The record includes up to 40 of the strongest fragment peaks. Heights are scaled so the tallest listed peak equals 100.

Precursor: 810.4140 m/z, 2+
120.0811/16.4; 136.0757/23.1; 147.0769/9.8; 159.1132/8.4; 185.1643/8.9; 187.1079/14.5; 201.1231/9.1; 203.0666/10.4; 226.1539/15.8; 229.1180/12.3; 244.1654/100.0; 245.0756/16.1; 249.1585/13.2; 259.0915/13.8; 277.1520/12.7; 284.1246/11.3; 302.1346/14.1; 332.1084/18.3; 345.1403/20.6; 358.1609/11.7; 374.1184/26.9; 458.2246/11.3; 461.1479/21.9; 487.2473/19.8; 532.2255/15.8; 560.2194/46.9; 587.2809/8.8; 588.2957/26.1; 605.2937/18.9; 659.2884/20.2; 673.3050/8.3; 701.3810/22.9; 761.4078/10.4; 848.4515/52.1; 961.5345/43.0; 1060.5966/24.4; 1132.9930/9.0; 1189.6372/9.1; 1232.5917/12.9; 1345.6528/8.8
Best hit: VSDEEVIFLTGADPK
Posterior probability: 99%
Modified residues: none
Chemical formula: C72H114N16O26
Calculated mass: 1618.8090 Da
Cleavages seen: 10 of 14
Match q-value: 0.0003
Precursor neutral mass: 1618.813 Da
Explained peaks:
Imm-F	120.0811
a2	159.1132
b2	187.1079
internal EV-CO	201.1231
internal SD	203.0666
y2-H2O	226.1539
internal EV	229.1180
y2	244.1654
internal DE	245.0756
internal EE	259.0915
b3-H2O	284.1246
b3	302.1346
internal SDE	332.1084
internal TGAD	345.1403
internal EEV	358.1609
internal DEE	374.1184
internal SDEE	461.1479
y5	487.2473
a5	532.2255
b5	560.2194
y6	588.2957
b6	659.2884
y7	701.3810
y8	848.4515
y9	961.5345
y10	1060.5966
y11	1189.6372

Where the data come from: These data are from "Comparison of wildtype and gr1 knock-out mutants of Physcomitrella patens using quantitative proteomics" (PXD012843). Sample source (organism): Physcomitrium patens. Experimental condition: material: protonema; treatment: high light; time: 1 h; mixed genotypes: wild type background (plastid roGFP2 sensor line) and gr1 knockout. The digest was prepared with trypsin. The measurements used Q Exactive as the mass spectrometer and HCD for fragmentation.